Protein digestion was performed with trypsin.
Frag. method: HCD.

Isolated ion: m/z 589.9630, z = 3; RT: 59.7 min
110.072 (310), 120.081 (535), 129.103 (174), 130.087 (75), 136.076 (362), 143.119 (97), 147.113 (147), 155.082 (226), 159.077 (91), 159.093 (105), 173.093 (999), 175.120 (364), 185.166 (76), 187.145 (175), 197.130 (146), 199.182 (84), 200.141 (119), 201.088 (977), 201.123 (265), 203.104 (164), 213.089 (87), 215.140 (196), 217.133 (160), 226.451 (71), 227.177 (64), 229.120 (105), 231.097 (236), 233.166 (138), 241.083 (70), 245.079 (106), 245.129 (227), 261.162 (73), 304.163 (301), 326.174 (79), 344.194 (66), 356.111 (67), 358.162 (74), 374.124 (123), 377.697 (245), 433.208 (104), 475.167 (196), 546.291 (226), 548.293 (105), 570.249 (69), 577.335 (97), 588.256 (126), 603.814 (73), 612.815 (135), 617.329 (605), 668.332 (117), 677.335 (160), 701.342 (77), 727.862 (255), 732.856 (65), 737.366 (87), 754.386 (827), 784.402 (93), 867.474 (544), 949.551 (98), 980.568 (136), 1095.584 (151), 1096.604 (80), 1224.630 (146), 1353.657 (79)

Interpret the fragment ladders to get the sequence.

With a charge of 3+, the precursor at m/z 589.9630 amounts to 1766.867 Da as a neutral molecule.

Series: y; read from: C-terminus; start: water plus a proton (19.018):
y1 175.120: +156.102 = R
y2 304.163: +129.043 = E
y3 433.208: +129.045 = E
y4 546.291: +113.083 = L/I
y5 617.329: +71.038 = A
y6 754.386: +137.057 = H
y7 867.474: +113.088 = L/I
y8 980.568: +113.094 = L/I
y9 1095.584: +115.016 = D
y10 1224.630: +129.046 = E
y11 1353.657: +129.027 = E
Remaining mass between the last y ion and MH+: 414.22 = unidentified residues

From these steps alone: [414.22 Da]EEDLLHALEER. Any L could be I.

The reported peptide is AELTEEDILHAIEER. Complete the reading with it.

Gap 414.22 -> AELT (414.211)
The whole peptide comes to 1766.869 Da, against 1766.867 measured.

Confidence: 99%
Labelled peaks:
- imm. H, 110.072
- a2+, 173.093
- y1+, 175.120
- internal LT-CO, 187.145
- internal LT-H2O, 197.130
- internal IL-CO, 199.182
- b2+, 201.088
- internal DI-CO, 201.123
- internal TE-CO, 203.104
- internal TE-H2O, 213.089
- internal LT, 215.140
- internal IL, 227.177
- internal DI, 229.120
- internal TE, 231.097
- internal ED, 245.079
- y2+, 304.163
- internal EED-H2O, 356.111
- internal EDI, 358.162
- internal EED, 374.124
- y6++, 377.697
- y3+, 433.208
- internal TEED, 475.167
- y4+, 546.291
- y9++, 548.293
- y10-H2O++, 603.814
- y10++, 612.815
- y5+, 617.329
- y11++, 677.335
- y12++, 727.862
- b13++, 732.856
- y6-NH3+, 737.366
- y6+, 754.386
- y13++, 784.402
- y7+, 867.474
- y8+, 980.568
- y9+, 1095.584
- y10+, 1224.630
- y11+, 1353.657